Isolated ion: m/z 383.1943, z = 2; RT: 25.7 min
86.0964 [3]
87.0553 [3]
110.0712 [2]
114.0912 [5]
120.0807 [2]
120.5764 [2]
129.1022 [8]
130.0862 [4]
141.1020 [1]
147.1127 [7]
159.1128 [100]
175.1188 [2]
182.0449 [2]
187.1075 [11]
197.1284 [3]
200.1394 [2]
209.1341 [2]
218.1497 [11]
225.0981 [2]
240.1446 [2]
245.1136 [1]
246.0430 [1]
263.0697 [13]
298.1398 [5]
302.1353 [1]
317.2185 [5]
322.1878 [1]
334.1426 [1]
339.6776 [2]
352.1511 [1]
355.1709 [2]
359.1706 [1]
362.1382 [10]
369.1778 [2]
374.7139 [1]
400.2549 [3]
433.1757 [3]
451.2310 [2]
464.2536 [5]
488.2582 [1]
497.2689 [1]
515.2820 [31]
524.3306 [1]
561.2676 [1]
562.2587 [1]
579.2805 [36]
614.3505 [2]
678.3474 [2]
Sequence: SVDM[Oxidation]VAK - very strong
Mods: oxidation on M4
Molecular formula: C31H56N8O12S
Calculated monoisotopic mass: 764.3738 Da
Precursor error: +0.3 ppm
Backbone bonds with an ion: 6 of 6
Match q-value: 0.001
From protein: Large ribosomal subunit protein bL17 (rplQ, A0A3E2V8I2)
Protein positions: 134-140
Protein's organism: Enterocloster citroniae
Precursor neutral mass: 764.374 Da
Peak identities:
ion	m/z
y1-H2O	129.1022
y1-NH3	130.0862
y1	147.1127
a2	159.1128
b2	187.1075
y2-H2O	200.1394
y2	218.1497
DM[Oxidation] internal	263.0697
b3	302.1353
y3	317.2185
y6++	339.6776
VDM[Oxidation] internal	362.1382
y4-CH4SO	400.2549
DM[Oxidation]VA internal	433.1757
y4	464.2536
y5-CH4SO	515.2820
y5-H2O	561.2676
y5-NH3	562.2587
y5	579.2805
y6-CH4SO	614.3505
y6	678.3474

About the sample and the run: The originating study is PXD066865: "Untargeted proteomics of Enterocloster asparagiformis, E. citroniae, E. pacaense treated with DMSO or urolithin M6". Recorded for this sample: material: cell lysate; treatment: vehicle (DMSO); time: 4 h. Peptides were produced with trypsin as the protease. Data acquired on Orbitrap Fusion.